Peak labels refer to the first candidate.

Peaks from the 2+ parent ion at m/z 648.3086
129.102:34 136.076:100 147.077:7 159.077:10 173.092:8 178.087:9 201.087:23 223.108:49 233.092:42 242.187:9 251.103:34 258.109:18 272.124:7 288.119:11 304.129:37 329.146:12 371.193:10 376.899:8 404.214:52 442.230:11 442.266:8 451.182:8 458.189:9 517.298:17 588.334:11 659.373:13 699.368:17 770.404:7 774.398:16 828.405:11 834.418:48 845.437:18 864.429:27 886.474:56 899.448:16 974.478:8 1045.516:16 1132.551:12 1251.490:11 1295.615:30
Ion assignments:
y_2 +AG 147.077
y_4 +KE 404.214
y_5 +I 517.298
y_6 +A 588.334
y_7 +A 659.373
y_8 +D 774.398
y_9 +A 845.437
y_10 +E 974.478
y_11 +A 1045.516
y_12 +S 1132.551
b_2 +YS 251.103
b_4 +AE 451.182
y_3-18 258.109
y_9-17 828.405
b_2-18 233.092
b_3-18 304.129
a_2 223.108
precursor 1295.615
internal-SA 159.077
internal-AE-28 173.092
internal-AE 201.087
internal-IK 242.187
internal-AEA 272.124
internal-SAE 288.119
internal-ADAA 329.146
internal-DAAI 371.193
internal-AIKE 442.266
Imm-Y 136.076
Sequences that fit: {"YSAEADAAIKEAG": 0.99}
Formula: C55H86N14O22
Monoisotopic mass: 1294.6041 Da
Error: -1.1 ppm
Bonds covered: 10 of 12
From protein: Uncharacterized protein (NVIE_007020, A0A060HI14)
Position in protein: 155-167

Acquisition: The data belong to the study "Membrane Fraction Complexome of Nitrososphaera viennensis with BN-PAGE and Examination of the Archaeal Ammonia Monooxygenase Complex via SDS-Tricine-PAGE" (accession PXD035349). In terms of species, the sample is from Nitrososphaera viennensis EN76. Sample conditions: strain: EN76; material: membrane fraction; medium: freshwater medium with ammonium chloride and pyruvate; setting: continuous bioreactor culture; extract: n-dodecyl-beta-D-maltoside solubilised membrane proteins, gel bands. The peptides come from proteins digested with trypsin. Data acquired on Q Exactive HF. The peak lists were processed by MaxQuant, which moves fragments of known charge to their 1+ m/z.